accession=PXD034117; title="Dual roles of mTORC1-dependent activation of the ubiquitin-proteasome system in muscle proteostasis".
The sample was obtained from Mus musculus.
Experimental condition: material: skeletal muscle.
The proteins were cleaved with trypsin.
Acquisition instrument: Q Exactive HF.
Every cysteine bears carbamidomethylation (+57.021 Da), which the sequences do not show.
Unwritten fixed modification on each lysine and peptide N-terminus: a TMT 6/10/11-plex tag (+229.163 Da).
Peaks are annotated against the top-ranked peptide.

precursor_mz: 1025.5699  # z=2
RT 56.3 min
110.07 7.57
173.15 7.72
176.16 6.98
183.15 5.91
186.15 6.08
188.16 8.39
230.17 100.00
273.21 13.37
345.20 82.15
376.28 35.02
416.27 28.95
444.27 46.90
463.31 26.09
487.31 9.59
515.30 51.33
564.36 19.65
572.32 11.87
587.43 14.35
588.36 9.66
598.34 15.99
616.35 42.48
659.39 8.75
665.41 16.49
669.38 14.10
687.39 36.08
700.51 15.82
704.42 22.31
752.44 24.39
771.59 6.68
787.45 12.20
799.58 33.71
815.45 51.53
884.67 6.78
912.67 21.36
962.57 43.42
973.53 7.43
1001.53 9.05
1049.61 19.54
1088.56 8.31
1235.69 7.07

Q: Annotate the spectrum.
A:
y1 376.28
y2 463.31
y3 564.36
y4 665.41
y5 752.44
y7 962.57
y8 1049.61
y9 1235.69
b1 345.20
b2 444.27
b3 515.30
b4 616.35
b5 687.39
b6 815.45
b7 1001.53
b8 1088.56
b4-18 598.34
b5-18 669.38
a2 416.27
a3 487.31
a4 588.36
a5 659.39
a6 787.45
a7 973.53
intact tag 230.17

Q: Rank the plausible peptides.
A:
- DVATAQWSPLSTTSK - 0.99

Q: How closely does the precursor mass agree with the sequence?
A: theoretical_mz=1025.5647; error=+5.1 ppm.